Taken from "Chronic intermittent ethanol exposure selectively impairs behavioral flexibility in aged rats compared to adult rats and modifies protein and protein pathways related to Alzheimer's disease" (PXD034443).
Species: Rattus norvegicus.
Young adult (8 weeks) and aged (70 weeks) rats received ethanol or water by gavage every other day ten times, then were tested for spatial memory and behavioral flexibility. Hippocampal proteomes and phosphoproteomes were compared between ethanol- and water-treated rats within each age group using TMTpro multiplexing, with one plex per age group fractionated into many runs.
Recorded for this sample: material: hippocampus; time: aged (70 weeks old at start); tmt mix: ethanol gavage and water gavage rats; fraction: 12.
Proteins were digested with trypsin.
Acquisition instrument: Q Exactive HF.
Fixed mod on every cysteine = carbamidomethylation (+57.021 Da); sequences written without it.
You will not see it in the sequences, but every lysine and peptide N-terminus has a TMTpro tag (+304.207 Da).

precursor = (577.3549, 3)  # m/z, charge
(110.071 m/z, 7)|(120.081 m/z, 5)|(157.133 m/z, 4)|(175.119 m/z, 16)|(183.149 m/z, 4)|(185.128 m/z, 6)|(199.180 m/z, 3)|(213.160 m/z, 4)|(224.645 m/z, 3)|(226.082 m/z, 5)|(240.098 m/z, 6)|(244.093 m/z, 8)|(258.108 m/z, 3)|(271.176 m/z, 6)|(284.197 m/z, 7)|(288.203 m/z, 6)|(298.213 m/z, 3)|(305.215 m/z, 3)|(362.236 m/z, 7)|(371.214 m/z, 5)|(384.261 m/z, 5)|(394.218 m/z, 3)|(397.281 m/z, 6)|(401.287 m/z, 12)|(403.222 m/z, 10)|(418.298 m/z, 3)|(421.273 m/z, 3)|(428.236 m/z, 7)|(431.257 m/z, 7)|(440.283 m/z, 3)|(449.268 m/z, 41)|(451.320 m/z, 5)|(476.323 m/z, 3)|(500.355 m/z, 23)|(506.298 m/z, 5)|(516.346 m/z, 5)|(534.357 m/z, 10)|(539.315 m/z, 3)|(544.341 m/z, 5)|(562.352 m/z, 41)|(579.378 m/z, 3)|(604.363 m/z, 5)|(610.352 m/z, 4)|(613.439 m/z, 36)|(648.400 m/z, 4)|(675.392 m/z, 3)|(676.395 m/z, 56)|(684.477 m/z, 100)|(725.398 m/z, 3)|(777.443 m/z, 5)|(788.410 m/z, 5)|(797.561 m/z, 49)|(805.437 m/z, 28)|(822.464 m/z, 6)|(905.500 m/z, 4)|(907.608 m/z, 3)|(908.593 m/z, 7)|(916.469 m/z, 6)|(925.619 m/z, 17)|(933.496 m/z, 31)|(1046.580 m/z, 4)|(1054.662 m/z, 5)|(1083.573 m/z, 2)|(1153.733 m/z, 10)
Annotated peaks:
175.119,y1 +R
288.203,y2 +I
401.287,y3 +L
500.355,y4 +V
613.439,y5 +L
684.477,y6 +A
797.561,y7 +I
925.619,y8 +Q
1054.662,y9 +E
362.236,b1 +G
449.268,b2 +S
562.352,b3 +L
676.395,b4 +N
805.437,b5 +E
933.496,b6 +Q
1046.580,b7 +I
271.176,y2-NH3
384.261,y3-NH3
908.593,y8-NH3
431.257,b2-H2O
544.341,b3-H2O
788.410,b5-NH3
916.469,b6-NH3
421.273,a2
534.357,a3
648.400,a4
777.443,a5
905.500,a6
157.133,int(IA-CO)
185.128,int(IA)
213.160,int(LV)
226.082,int(NE-H2O)
240.098,int(EQ-H2O)
244.093,int(NE)
258.108,int(EQ)
284.197,int(ALV)
298.213,int(IAL)
397.281,int(IALV)
305.215,tag ion
Possible peptides:
  GSLNEQIALVLIR	secure, 99%
Modified residues: only the fixed ones
Calculated monoisotopic mass: 1729.0423 Da
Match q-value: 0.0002